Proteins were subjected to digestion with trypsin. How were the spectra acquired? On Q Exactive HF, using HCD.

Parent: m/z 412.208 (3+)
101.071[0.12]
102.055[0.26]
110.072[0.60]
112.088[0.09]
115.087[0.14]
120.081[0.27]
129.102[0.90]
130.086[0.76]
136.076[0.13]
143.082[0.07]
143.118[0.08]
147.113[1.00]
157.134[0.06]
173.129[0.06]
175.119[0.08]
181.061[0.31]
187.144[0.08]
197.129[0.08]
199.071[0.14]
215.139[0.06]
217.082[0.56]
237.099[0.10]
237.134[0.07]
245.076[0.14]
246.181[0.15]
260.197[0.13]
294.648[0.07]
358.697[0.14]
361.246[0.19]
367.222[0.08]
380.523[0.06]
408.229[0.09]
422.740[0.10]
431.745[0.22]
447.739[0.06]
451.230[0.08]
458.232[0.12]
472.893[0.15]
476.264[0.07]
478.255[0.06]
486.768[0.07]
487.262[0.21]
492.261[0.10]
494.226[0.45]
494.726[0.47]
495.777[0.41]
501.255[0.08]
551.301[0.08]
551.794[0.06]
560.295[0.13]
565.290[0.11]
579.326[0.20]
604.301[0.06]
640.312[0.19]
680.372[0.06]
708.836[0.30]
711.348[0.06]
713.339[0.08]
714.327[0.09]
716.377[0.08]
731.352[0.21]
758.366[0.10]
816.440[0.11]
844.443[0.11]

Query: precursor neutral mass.
1233.602 Da, the result of (m/z minus 1.00728) times 3.

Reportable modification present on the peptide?
No, there is none to report.

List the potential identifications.
DEQERCITIK, probability 0.99

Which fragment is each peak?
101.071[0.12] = Q immonium
102.055[0.26] = E immonium
110.072[0.60] = ?
112.088[0.09] = R-NH3 immonium
115.087[0.14] = ?
120.081[0.27] = ?
129.102[0.90] = y(1)-H2O
130.086[0.76] = y(1)-NH3
136.076[0.13] = ?
143.082[0.07] = ?
143.118[0.08] = ?
147.113[1.00] = y(1)
157.134[0.06] = ?
173.129[0.06] = ?
175.119[0.08] = ?
181.061[0.31] = ?
187.144[0.08] = ?
197.129[0.08] = ?
199.071[0.14] = ?
215.139[0.06] = ?
217.082[0.56] = a(2)
237.099[0.10] = ?
237.134[0.07] = ?
245.076[0.14] = b(2)
246.181[0.15] = ?
260.197[0.13] = y(2)
294.648[0.07] = ?
358.697[0.14] = ?
361.246[0.19] = y(3)
367.222[0.08] = y(6)(2+)
380.523[0.06] = ?
408.229[0.09] = ?
422.740[0.10] = y(7)-H2O(2+)
431.745[0.22] = y(7)(2+)
447.739[0.06] = ?
451.230[0.08] = ?
458.232[0.12] = ?
472.893[0.15] = ?
476.264[0.07] = ?
478.255[0.06] = ?
486.768[0.07] = y(8)-H2O(2+)
487.262[0.21] = y(8)-NH3(2+)
492.261[0.10] = ?
494.226[0.45] = ?
494.726[0.47] = ?
495.777[0.41] = y(8)(2+)
501.255[0.08] = ?
551.301[0.08] = ?
551.794[0.06] = ?
560.295[0.13] = y(9)(2+)
565.290[0.11] = ?
579.326[0.20] = ?
604.301[0.06] = ?
640.312[0.19] = ?
680.372[0.06] = ?
708.836[0.30] = ?
711.348[0.06] = ?
713.339[0.08] = ?
714.327[0.09] = ?
716.377[0.08] = ?
731.352[0.21] = ?
758.366[0.10] = ?
816.440[0.11] = ?
844.443[0.11] = ?

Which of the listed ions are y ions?
y1, y2, y3, y6, y7, y8 and y9.

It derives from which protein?
Elongation factor 2 (Eef2, P58252), residues 62 to 71.